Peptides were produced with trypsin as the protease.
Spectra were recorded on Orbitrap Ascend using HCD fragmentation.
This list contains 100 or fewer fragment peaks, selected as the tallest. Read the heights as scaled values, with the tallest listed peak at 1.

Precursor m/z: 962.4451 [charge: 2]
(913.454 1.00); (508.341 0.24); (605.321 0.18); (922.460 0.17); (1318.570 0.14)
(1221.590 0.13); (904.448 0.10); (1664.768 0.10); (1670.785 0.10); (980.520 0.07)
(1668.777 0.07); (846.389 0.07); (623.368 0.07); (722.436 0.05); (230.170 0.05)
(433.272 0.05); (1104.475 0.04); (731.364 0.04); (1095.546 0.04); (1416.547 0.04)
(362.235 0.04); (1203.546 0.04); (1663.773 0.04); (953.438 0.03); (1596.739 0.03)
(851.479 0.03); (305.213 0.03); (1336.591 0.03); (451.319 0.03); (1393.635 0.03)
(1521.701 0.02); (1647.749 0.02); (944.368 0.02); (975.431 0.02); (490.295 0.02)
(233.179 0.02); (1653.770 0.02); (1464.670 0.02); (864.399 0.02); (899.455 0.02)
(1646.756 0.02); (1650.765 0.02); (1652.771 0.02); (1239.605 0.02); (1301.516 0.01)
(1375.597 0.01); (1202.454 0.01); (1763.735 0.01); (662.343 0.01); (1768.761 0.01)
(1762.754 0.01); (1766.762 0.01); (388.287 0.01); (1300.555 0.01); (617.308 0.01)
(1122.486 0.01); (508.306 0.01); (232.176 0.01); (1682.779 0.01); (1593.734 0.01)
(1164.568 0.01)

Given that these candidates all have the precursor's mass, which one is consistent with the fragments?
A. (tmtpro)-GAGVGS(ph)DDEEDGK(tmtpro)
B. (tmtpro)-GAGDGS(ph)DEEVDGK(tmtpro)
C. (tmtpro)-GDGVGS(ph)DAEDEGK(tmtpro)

The peptide is (tmtpro)-GAGDGS(ph)DEEVDGK(tmtpro) (B). Match counts for b and y ions: 8 for A, 16 for B and 4 for C.

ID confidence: 0.99
Ion assignments: cleaved tag = 305.21, b1 = 362.24, b2 = 433.27, y1 = 451.32, b3 = 490.30, y2 = 508.34, b4 = 605.32, y3 = 623.37, b5 = 662.34, y4 = 722.44, b6-H3PO4 = 731.36, b7-H3PO4 = 846.39, y5 = 851.48, precursor-H3PO4(2+) = 913.45, b7 = 944.37, precursor-H2O(2+) = 953.44, b8-H3PO4 = 975.43, y6 = 980.52, y7 = 1095.55, b9-H3PO4 = 1104.48, y8-H3PO4 = 1164.57, b9 = 1202.45, b10-H3PO4 = 1203.55, y9-H3PO4 = 1221.59, b10 = 1301.52, b11-H3PO4 = 1318.57, b12-H3PO4 = 1375.60, y11-H3PO4 = 1393.64, b11 = 1416.55, y12-H3PO4 = 1464.67